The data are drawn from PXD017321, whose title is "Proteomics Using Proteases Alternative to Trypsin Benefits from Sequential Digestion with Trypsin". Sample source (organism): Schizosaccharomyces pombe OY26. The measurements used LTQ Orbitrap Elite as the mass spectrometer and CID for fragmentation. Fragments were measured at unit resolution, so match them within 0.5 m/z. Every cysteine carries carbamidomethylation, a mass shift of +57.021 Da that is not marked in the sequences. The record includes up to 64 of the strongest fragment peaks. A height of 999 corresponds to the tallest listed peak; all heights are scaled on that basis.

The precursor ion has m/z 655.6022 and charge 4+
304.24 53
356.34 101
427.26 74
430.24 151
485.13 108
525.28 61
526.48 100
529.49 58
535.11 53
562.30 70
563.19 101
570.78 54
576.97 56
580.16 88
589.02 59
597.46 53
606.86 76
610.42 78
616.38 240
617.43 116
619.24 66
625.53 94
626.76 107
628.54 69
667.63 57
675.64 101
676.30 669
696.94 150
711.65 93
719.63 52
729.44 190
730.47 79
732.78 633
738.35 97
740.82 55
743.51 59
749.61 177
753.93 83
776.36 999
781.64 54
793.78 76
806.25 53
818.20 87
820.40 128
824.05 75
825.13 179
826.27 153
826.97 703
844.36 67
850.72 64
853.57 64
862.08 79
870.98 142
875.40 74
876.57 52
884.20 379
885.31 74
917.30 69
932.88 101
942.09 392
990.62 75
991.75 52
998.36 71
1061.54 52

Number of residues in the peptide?
Its length is 25 residues.

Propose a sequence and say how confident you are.
1. AAVRKVLDDTSIGGRGLYTRDLGGE, probability 99%

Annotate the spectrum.
b9++ (485.13) | b5 (526.48) | b6 (625.53) | y13++ (676.30) | y7-H2O (729.44) | y14++ (732.78) | y15++ (776.36) | b24+++ (825.13) | b8 (853.57) | y17++ (884.20) | y19++ (998.36)